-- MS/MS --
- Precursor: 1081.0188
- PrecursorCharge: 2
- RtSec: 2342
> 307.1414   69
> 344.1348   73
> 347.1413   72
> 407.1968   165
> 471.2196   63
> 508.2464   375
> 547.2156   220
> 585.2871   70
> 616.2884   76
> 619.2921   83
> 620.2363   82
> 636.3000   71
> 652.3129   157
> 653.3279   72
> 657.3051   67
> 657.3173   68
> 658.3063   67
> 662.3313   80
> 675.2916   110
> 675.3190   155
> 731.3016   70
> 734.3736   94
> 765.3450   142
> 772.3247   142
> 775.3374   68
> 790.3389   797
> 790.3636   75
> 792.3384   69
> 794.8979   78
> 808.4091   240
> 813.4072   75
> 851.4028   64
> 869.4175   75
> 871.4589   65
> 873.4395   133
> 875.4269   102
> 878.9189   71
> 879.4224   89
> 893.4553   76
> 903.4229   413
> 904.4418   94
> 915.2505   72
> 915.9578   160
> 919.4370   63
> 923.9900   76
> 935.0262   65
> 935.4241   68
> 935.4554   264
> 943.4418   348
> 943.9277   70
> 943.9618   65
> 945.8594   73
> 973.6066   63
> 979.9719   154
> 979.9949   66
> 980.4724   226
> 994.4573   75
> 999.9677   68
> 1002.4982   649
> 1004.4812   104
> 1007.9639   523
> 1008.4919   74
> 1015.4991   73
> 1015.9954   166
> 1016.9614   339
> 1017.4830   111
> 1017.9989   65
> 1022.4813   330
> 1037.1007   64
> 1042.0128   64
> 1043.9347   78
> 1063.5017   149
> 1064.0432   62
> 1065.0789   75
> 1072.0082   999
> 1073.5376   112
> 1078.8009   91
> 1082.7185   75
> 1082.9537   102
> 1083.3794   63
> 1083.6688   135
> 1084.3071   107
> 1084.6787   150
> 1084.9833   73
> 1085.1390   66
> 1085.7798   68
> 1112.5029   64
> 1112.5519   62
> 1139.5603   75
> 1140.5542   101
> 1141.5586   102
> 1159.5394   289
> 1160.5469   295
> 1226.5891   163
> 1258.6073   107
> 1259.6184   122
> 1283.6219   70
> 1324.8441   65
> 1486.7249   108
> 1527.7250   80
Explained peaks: p-H2O^2+ 1072.0082; b8 790.3389; b10 1002.4982; b19^2+ 1007.9639; b9 903.4229; y4 508.2464; b18^2+ 943.4418; y9 1022.4813; y10 isotope 1160.5469; y10 1159.5394; y8 935.4554; y18^2+ isotope 980.4724; b6 547.2156; y19^2+ isotope 1015.9954; y3 407.1968; b12 1226.5891; y16^2+ 915.9578; b7 675.3190; y18^2+ 979.9719; y6 765.3450; b8-H2O 772.3247; y11 isotope 1259.6184; y13 1486.7249; y11 1258.6073; y9-H2O 1004.4812; a9 875.4269; b11 2nd isotope 1141.5586; b11 isotope 1140.5542; b17-NH3^2+ 869.4175; b11 1139.5603; y19^2+ 1015.4991; y5 636.3000; b13 1283.6219; b7-H2O 657.3051
Rank 1: MAGASEKDIVHSGLEQTMEK
Posterior probability: 99%
Other candidates: none in contention
Monoisotopic mass: 2160.0191 Da
Precursor error: +1.8 ppm
Explained intensity: 59%
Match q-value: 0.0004
Precursor neutral mass: 2160.023 Da

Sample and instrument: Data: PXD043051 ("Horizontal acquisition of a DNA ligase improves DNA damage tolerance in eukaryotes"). Material from Adineta vaga was analysed. Conditions of this sample: material: whole animal soluble protein extract. The peptides come from proteins digested with trypsin. Measurements were performed with timsTOF Pro as the instrument.